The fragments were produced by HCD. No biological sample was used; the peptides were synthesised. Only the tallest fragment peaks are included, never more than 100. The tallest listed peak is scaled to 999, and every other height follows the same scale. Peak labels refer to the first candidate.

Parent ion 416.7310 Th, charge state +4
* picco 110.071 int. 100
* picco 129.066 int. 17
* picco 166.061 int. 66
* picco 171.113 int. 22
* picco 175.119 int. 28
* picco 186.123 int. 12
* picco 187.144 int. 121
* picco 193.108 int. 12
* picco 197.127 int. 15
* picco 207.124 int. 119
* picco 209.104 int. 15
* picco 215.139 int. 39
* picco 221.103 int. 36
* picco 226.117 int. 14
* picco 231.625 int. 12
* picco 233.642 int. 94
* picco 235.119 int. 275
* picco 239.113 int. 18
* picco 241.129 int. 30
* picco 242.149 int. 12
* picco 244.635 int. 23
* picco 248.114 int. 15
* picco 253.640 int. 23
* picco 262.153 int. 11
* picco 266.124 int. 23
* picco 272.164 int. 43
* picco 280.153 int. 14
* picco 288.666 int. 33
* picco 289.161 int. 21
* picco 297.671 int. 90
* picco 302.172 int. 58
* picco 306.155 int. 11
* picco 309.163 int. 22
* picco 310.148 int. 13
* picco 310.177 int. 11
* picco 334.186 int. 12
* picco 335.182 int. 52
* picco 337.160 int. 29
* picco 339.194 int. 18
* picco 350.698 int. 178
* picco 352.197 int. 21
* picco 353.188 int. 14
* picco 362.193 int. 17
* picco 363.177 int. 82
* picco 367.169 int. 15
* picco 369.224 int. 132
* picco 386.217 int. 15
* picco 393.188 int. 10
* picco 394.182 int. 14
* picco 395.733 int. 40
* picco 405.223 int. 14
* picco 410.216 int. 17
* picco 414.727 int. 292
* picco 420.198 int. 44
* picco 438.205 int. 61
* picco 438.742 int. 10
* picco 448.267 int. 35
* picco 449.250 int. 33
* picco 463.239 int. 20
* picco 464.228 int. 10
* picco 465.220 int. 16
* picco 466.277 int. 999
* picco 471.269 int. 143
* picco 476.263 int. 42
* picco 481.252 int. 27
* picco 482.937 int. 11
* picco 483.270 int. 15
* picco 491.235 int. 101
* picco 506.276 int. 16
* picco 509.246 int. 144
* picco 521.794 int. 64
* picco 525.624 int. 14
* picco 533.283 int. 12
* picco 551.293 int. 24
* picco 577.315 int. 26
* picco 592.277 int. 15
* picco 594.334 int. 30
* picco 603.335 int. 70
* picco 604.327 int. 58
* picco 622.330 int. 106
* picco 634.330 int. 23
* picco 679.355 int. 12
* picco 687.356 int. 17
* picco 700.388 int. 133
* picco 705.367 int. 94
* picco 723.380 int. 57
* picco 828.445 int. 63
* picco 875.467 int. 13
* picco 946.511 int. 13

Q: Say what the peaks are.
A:
| m/z | ion |
|---|---|
| 175.12 | y1 +R |
| 369.22 | y3 +PP |
| 466.28 | y4 +P |
| 233.64 | y4(2+) |
| 603.34 | y5 +H |
| 302.17 | y5(2+) |
| 700.39 | y6 +P |
| 350.70 | y6(2+) |
| 386.22 | y7(2+) +A |
| 828.45 | y8 +G |
| 414.73 | y8(2+) |
| 471.27 | y9(2+) +L |
| 521.79 | y10(2+) +T |
| 129.07 | b2 +AG |
| 337.16 | b4 +AH |
| 438.21 | b5 +T |
| 509.25 | b6 +A |
| 622.33 | b7 +L |
| 723.38 | b8 +T |
| 362.19 | b8(2+) |
| 352.20 | y3-NH3 |
| 448.27 | y4-H2O |
| 449.25 | y4-NH3 |
| 420.20 | b5-H2O |
| 491.24 | b6-H2O |
| 705.37 | b8-H2O |
| 353.19 | b8-H2O(2+) |
| 875.47 | b10-H2O |
| 946.51 | b11-H2O |
| 410.22 | a5 |
| 481.25 | a6 |
| 594.33 | a7 |
| 171.11 | int(LG) |
| 187.14 | int(LT-CO) |
| 197.13 | int(LT-H2O) |
| 207.12 | int(PH-CO) |
| 209.10 | int(AH) |
| 215.14 | int(LT) |
| 221.10 | int(HT-H2O) |
| 226.12 | int(GAP) |
| 235.12 | int(PH) |
| 239.11 | int(HT) |
| 242.15 | int(LGA) |
| 266.12 | int(GAH) |
| 306.16 | int(APH) |
| 310.15 | int(AHT) |
| 363.18 | int(GAPH) |
| 367.17 | int(GAHT) |
| 110.07 | imm(H) |

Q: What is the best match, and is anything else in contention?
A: AGAHTALTLGAPHPPPR, confident, 98%

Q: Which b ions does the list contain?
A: b2, b4, b5, b6, b7 and b8.

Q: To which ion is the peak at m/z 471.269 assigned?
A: Peak at m/z 471.269, assigned y9(2+): the last 9 residues (LGAPHPPPR), charge 2+.